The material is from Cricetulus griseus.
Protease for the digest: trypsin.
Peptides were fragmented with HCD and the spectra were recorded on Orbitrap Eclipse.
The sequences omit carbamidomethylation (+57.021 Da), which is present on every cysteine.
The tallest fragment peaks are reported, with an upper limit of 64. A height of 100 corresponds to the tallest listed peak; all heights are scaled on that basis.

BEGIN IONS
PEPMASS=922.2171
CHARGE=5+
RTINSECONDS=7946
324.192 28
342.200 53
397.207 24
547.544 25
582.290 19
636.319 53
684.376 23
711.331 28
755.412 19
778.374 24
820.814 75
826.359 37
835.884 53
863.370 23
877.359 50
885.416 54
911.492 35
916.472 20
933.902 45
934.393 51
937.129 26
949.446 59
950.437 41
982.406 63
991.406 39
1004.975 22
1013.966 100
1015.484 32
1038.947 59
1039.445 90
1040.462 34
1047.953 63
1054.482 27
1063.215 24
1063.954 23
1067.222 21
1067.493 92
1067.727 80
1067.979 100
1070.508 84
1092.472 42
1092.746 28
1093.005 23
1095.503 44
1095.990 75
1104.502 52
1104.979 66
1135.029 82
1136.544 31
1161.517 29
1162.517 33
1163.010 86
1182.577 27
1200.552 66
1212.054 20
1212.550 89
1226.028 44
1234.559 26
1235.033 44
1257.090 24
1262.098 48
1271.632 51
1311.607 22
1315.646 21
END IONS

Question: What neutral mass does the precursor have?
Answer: Applying (m/z − 1.00728) × 5 yields 4606.049 Da.

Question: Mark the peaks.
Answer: {"y3": 397.207, "y5": 582.290, "y6": 711.331, "y7": 826.359, "y9": 1054.482, "y10": 1182.577, "y11": 1311.607, "y13^2": 778.374, "y14^2": 835.884, "y15^2": 885.416, "y16^2": 949.446, "y17^2": 1013.966, "y18^2": 1070.508, "y19^2": 1135.029, "y20^2": 1200.552, "y21^2": 1257.090, "b3": 342.200, "b16^2": 933.902, "b17^2": 991.406, "b18^2": 1047.953, "b19^2": 1104.502, "y17-H2O^2": 1004.975, "b3-H2O": 324.192, "b17-H2O^2": 982.406, "b18-H2O^2": 1038.947, "b18-NH3^2": 1039.445, "b19-H2O^2": 1095.503, "b19-NH3^2": 1095.990, "b20-NH3^2": 1161.517, "b21-NH3^2": 1226.028}

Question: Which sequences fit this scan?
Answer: EIVPYNMAHNAEHEACDLLMEIEQVDMLEKDIDENAYSK
Certainty: confident

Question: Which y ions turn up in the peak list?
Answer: y3, y5, y6, y7, y9, y10, y11, y13, y14, y15, y16, y17, y18, y19, y20 and y21.